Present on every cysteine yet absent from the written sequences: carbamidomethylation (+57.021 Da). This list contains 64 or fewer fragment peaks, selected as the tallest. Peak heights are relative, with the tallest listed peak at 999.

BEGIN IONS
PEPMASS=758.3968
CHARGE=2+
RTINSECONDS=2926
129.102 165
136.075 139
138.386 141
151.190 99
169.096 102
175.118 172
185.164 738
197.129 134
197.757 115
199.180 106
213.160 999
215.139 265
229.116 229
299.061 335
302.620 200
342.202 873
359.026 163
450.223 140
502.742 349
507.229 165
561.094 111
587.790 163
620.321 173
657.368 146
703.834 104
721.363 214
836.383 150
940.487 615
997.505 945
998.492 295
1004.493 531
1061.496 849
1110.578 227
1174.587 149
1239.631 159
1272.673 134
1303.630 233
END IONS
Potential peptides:
  IVEIGPADTLGGM(ox)AR - secure
Modifications: oxidation on M13
Precursor error: +1.8 ppm
Matched intensity: 77%
Backbone bonds with an ion: 9 of 14
Protein match: Fatty acid synthase subunit alpha (ASPBRDRAFT_205359, A0A1L9UUG5)
Measured neutral mass: 1514.779 Da
Fragment ions: y_1 = 175.118; y_5 = 507.229; y_6 = 620.321; y_7 = 721.363; y_8 = 836.383; y_10 = 1004.493; y_10++ = 502.742; y_11 = 1061.496; y_12 = 1174.587; y_12++ = 587.790; y_13 = 1303.630; b_2 = 213.160; b_3 = 342.202; y_7-CH4SO = 657.368; y_10-CH4SO = 940.487; y_11-CH4SO = 997.505; y_13-CH4SO = 1239.631; a_2 = 185.164; int PA = 169.096; int TL-H2O = 197.129; int TL = 215.139; int VE = 229.116

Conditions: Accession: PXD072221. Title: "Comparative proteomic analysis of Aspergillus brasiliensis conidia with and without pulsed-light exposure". The biological source of the sample is Aspergillus brasiliensis CBS 101740. Protease for the digest: trypsin. MS used: Q Exactive HF.